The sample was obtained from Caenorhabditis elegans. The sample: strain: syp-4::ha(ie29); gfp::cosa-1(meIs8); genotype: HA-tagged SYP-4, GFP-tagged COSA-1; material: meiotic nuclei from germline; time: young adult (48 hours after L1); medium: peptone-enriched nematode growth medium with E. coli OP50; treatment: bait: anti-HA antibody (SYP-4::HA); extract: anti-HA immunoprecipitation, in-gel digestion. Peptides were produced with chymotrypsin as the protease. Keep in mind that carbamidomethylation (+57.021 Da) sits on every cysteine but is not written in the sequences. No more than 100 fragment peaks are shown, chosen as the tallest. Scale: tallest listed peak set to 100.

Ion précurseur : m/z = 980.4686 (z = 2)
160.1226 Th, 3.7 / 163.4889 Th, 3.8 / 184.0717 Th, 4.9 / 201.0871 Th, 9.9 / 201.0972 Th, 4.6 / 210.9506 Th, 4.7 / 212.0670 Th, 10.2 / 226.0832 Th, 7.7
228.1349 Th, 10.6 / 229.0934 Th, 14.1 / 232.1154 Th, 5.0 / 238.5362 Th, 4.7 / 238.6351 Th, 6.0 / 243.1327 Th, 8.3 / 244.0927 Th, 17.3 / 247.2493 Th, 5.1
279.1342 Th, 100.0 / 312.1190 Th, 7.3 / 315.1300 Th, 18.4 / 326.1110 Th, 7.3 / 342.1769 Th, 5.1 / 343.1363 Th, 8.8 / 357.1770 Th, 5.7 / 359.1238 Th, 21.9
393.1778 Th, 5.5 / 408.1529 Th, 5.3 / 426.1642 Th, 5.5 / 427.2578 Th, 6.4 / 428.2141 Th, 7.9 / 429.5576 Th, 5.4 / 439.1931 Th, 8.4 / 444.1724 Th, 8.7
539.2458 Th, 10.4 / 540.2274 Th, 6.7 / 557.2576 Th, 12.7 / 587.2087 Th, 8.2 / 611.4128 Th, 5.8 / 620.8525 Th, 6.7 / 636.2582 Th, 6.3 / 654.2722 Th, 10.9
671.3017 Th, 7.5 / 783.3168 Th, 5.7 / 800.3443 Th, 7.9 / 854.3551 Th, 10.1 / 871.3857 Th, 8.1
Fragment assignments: y2 = 279.13, y3 = 393.18, b2 = 201.09, b4 = 444.17, b5 = 557.26, b6 = 671.30, b7 = 800.34, b8 = 871.39, b3-H2O = 312.12, b4-H2O = 426.16, b5-H2O = 539.25, b5-NH3 = 540.23, b6-NH3 = 654.27, b7-NH3 = 783.32, b8-NH3 = 854.36, int. NN-CO = 201.10, int. EN-H2O = 226.08, int. NL = 228.13, int. NN = 229.09, int. IE = 243.13, int. EN = 244.09, int. AEN = 315.13, int. NLN = 342.18, int. NNN = 343.14, int. ENL = 357.18, int. AIEI = 427.26, int. AENL = 428.21
Peptide: EAENLNEAIEIINNNPY
Certainty: 0.99
Elemental formula: C84H130N22O32
Monoisotopic mass: 1958.9222 Da
Precursor error: +0.3 ppm
Organism: Caenorhabditis elegans